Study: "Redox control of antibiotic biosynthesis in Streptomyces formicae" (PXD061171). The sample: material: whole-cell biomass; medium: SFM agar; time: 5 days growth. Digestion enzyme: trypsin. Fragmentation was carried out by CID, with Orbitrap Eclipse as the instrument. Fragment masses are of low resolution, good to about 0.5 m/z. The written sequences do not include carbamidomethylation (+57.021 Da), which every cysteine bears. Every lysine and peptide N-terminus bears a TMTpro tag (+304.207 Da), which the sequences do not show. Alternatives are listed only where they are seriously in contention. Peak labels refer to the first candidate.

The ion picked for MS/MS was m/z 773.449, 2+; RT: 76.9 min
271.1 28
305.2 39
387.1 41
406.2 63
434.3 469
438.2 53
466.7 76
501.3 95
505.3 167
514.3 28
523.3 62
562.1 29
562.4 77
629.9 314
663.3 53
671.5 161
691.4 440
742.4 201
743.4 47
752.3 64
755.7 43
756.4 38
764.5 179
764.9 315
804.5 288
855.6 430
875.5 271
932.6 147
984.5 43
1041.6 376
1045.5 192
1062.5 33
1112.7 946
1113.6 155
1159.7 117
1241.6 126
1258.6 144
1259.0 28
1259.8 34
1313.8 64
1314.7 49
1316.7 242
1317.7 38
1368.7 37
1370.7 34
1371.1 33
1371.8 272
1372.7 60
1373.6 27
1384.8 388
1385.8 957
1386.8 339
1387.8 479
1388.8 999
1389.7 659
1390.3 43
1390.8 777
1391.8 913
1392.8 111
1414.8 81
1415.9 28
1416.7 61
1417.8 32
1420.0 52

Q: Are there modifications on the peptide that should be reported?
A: No modification to report.

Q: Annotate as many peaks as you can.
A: {"271.1": "y2-NH3", "387.1": "y3", "406.2": "a1", "434.3": "b1", "501.3": "y4", "505.3": "b2", "562.4": "b3", "663.3": "a4", "671.5": "y6", "691.4": "b4", "742.4": "y7", "743.4": "y7 isotope", "764.5": "prec-H2O^2", "804.5": "b5", "855.6": "y8", "875.5": "b6", "932.6": "b7", "984.5": "y9", "1041.6": "y10", "1045.5": "b8", "1112.7": "y11", "1113.6": "y11 isotope", "1159.7": "b9", "1241.6": "b10-NH3", "1258.6": "b10", "1371.8": "b11", "1372.7": "b11 isotope"}

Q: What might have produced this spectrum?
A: EAGEIAGLNVLR (prob. 99%)

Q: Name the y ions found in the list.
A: y3, y4, y6, y7, y8, y9, y10 and y11.

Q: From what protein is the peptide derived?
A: Chaperone protein DnaK (dnaK, A0ABY3WCL9), residues 132 to 143.

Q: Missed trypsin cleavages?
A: No missed sites.